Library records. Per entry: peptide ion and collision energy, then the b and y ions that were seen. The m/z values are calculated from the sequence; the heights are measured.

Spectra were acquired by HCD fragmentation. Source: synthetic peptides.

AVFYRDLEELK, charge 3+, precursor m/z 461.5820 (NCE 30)
(147.113 | 14) = y1
(171.113 | 12) = b2
(260.197 | 17) = y2
(389.239 | 3) = y3
(451.751 | 1) = y7^2+
(518.282 | 1) = y4
(533.282 | 15) = y8^2+
(606.817 | 100) = y9^2+
(631.366 | 2) = y5
(656.351 | 8) = y10^2+

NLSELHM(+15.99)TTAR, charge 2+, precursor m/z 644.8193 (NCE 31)
(175.119 | 16) = y1
(228.134 | 85) = b2
(246.156 | 7) = y2
(298.147 | 4) = y5^2+
(315.166 | 15) = b3
(347.204 | 11) = y3
(366.677 | 19) = y6^2+
(423.219 | 19) = y7^2+
(444.209 | 21) = b4
(448.251 | 28) = y4
(487.740 | 8) = y8^2+
(531.256 | 97) = y9^2+
(557.293 | 9) = b5
(587.798 | 35) = y10^2+
(595.287 | 47) = y5
(694.352 | 15) = b6
(732.346 | 79) = y6
(841.387 | 5) = b7
(845.430 | 38) = y7
(974.472 | 32) = y8
(1043.483 | 8) = b9
(1061.504 | 100) = y9
(1174.589 | 2) = y10

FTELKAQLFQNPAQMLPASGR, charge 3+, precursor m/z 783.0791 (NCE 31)
(175.119 | 7) = y1
(232.140 | 3) = y2
(244.135 | 9) = y5^2+
(249.123 | 11) = b2
(319.172 | 2) = y3
(378.166 | 7) = b3
(487.262 | 100) = y5
(491.250 | 6) = b4
(514.271 | 19) = y10^2+
(600.346 | 34) = y6
(619.345 | 2) = b5
(660.851 | 7) = b11^2+
(690.382 | 9) = b6
(709.377 | 2) = b12^2+
(731.387 | 48) = y7
(765.398 | 4) = y14^2+
(818.441 | 13) = b7
(859.445 | 49) = y8
(930.483 | 17) = y9
(931.525 | 20) = b8
(1027.535 | 53) = y10
(1078.593 | 7) = b9
(1141.578 | 13) = y11
(1206.652 | 6) = b10
(1320.695 | 13) = b11

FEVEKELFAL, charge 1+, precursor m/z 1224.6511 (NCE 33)
(277.118 | 92) = b2
(376.187 | 36) = b3
(505.229 | 34) = b4
(633.324 | 17) = b5
(720.429 | 11) = y6
(762.367 | 100) = b6
(875.451 | 47) = b7
(1022.519 | 20) = b8
(1093.556 | 16) = b9

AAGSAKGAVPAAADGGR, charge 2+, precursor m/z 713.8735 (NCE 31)
(143.081 | 2) = b2
(175.119 | 2) = y1
(200.103 | 2) = b3
(287.135 | 6) = b4
(289.162 | 27) = y3
(358.172 | 8) = b5
(404.189 | 8) = y4
(475.226 | 2) = y5
(486.267 | 5) = b6
(535.291 | 7) = y12^2+
(543.289 | 5) = b7
(546.263 | 1) = y6
(570.810 | 2) = y13^2+
(614.326 | 13) = b8
(617.300 | 1) = y7
(642.836 | 3) = y15^2+
(678.355 | 3) = y16^2+
(713.394 | 50) = b9
(714.353 | 100) = y8
(813.421 | 8) = y9
(884.458 | 5) = y10
(941.480 | 30) = y11
(1069.575 | 7) = y12
(1138.585 | 3) = b14
(1140.612 | 2) = y13

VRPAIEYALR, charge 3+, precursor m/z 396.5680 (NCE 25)
(175.119 | 18) = y1
(180.124 | 2) = y3^2+
(212.637 | 3) = b4^2+
(256.177 | 9) = b2
(261.655 | 10) = y4^2+
(269.179 | 4) = b5^2+
(288.203 | 24) = y2
(333.700 | 10) = b6^2+
(359.240 | 57) = y3
(424.267 | 98) = b4
(522.303 | 100) = y4
(537.351 | 68) = b5
(544.814 | 2) = y9^2+
(651.346 | 46) = y5
(666.393 | 43) = b6
(829.457 | 3) = b7

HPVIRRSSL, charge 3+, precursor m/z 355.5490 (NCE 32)
(110.071 | 100) = immonium H
(132.102 | 2) = y1
(235.119 | 3) = b2
(309.688 | 1) = y5^2+
(415.764 | 4) = y7^2+
(462.267 | 2) = y4
(464.290 | 52) = y8^2+

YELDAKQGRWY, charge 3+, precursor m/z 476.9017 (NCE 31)
(182.081 | 27) = y1
(293.113 | 61) = b2
(355.174 | 2) = y5^2+
(368.160 | 5) = y2
(406.197 | 2) = b3
(419.222 | 31) = y6^2+
(454.741 | 76) = y7^2+
(512.254 | 49) = y8^2+
(524.262 | 5) = y3
(568.796 | 100) = y9^2+
(581.283 | 61) = y4
(624.312 | 42) = b10^2+
(633.317 | 62) = y10^2+
(709.342 | 87) = y5
(837.437 | 15) = y6
(908.474 | 11) = y7
(1023.501 | 10) = y8